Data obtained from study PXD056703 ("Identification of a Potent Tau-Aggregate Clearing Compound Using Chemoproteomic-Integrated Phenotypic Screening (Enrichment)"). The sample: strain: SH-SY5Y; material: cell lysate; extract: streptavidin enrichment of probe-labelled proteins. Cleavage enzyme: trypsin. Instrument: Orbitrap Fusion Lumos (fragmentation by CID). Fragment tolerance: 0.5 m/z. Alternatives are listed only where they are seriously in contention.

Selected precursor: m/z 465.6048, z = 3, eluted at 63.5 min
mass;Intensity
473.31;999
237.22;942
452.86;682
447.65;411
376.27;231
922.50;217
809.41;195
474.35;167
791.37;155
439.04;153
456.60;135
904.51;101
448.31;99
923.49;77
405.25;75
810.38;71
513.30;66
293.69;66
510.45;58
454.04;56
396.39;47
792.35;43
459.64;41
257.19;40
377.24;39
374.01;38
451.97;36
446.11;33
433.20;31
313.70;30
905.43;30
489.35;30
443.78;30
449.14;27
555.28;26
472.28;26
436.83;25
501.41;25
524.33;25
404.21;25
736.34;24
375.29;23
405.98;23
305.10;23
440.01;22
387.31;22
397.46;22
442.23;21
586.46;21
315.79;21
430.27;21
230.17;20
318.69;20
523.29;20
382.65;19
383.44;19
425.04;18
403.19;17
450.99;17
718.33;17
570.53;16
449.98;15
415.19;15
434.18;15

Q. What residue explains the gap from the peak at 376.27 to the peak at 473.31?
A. Observed difference: 97.04. Matching residue: proline (P). Residue mass: 97.05.

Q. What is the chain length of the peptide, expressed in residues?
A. 10 residues in total.

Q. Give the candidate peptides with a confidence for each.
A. EWAHATIIPK(tmt)
Confidence: 0.98

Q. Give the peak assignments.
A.
| m/z | ion |
|---|---|
| 376.27 | y(1) +K(tmt) |
| 473.31 | y(2) +P |
| 237.22 | y(2)^2+ |
| 586.46 | y(3) +I |
| 387.31 | b(3) +EWA |
| 524.33 | b(4) +H |
| 809.41 | b(7) +ATI |
| 405.25 | b(7)^2+ |
| 922.50 | b(8) +I |
| 510.45 | b(9)^2+ +P |
| 791.37 | b(7)-H2O |
| 904.51 | b(8)-H2O |
| 452.86 | b(8)-H2O^2+ |
| 377.24 | y(1) isotope |
| 474.35 | y(2) isotope |
| 792.35 | b(7)-H2O isotope |
| 810.38 | b(7) isotope |
| 905.43 | b(8)-H2O isotope |
| 923.49 | b(8) isotope |

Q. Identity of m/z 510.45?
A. The annotation at m/z 510.45 is b(9)^2+, which stands for the first 9 residues (EWAHATIIP), charge 2+.